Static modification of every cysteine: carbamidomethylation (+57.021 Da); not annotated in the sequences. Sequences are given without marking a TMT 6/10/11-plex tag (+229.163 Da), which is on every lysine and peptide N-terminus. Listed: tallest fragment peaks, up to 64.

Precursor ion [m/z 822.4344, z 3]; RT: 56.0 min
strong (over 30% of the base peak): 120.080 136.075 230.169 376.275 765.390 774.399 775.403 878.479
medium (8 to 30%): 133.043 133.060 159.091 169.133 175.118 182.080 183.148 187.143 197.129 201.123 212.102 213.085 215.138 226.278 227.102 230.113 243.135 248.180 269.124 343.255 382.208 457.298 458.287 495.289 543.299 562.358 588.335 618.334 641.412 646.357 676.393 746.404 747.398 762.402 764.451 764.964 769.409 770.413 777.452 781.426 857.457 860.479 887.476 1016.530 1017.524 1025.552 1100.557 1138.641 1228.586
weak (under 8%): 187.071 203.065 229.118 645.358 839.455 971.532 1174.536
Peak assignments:
cleaved tag: 230.169
imm F: 120.080
y1: 376.275
b5: 765.390
b6: 878.479
imm W: 159.091
b7: 1025.552
y2: 562.358
b4: 618.334
y3: 676.393
y8: 1228.586
b5-H2O: 747.398
b8: 1138.641
b6-H2O: 860.479
Likeliest peptide: AESTFLFLVGQDDHNWK (firm, 99%)
Modified residues: only the fixed ones | Elemental formula: C108[13C]8H171N25[15N]2O32 | Share of listed intensity explained: 36% | Cleavages seen: 9 of 16 | Stretches of unproven order: A1-T4, G10-H14

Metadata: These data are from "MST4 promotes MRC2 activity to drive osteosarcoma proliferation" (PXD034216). The sample was sourced from Homo sapiens. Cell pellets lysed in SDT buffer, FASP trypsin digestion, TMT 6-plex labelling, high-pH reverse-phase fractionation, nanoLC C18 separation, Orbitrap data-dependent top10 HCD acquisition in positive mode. Conditions of this sample: strain: SaOS-2; material: osteosarcoma cells; tmt mix: MST4 overexpression and empty vector control, three replicates each. Cleaved with trypsin. Instrument = Orbitrap Fusion; fragmentation = HCD.